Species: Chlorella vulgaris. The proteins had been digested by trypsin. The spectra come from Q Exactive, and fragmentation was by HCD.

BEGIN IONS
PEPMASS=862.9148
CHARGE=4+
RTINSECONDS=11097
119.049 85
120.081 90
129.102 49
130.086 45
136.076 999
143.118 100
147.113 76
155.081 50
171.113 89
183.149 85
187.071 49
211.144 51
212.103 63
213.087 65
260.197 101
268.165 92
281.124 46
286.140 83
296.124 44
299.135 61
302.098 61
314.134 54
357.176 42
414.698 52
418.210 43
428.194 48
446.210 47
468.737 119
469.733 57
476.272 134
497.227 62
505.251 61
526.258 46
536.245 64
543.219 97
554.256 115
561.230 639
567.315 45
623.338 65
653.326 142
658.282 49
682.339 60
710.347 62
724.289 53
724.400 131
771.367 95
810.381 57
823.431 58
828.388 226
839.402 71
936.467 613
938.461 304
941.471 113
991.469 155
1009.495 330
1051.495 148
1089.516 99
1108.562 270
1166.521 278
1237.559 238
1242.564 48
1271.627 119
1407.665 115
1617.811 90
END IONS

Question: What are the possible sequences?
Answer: VN[Deamidated]GGPAGVGLDAVYPGGSFDPLGLADDPDTFSELK
How sure: 90%

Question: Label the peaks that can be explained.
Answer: imm. F (120.081) | y_1-H2O (129.102) | y_1-NH3 (130.086) | imm. Y (136.076) | int. GL-CO (143.118) | y_1 (147.113) | int. GP (155.081) | int. GL (171.113) | int. PL-CO (183.149) | int. DA (187.071) | int. PL (211.144) | int. GGP (212.103) | int. DP (213.087) | y_2 (260.197) | int. PLG (268.165) | int. GLD (286.140) | int. PDT-H2O (296.124) | int. PGGS (299.135) | int. ADD (302.098) | int. PDT (314.134) | int. GLDA (357.176) | y_8 2+ (468.737) | y_4 (476.272) | b_7-H2O (536.245) | b_7 (554.256) | int. PGGSFD (561.230) | int. PLGLAD (567.315) | y_5 (623.338) | b_8 (653.326) | b_9 (710.347) | b_10 (823.431) | y_8 (936.467) | b_11 (938.461) | b_12 (1009.495) | y_9 (1051.495) | y_21 2+ (1089.516) | b_13 (1108.562) | y_10 (1166.521) | y_11 (1237.559) | b_14 (1271.627) | y_13 (1407.665) | y_15 (1617.811)

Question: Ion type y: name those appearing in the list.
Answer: y1, y2, y4, y5, y8, y9, y10, y11, y13, y15 and y21.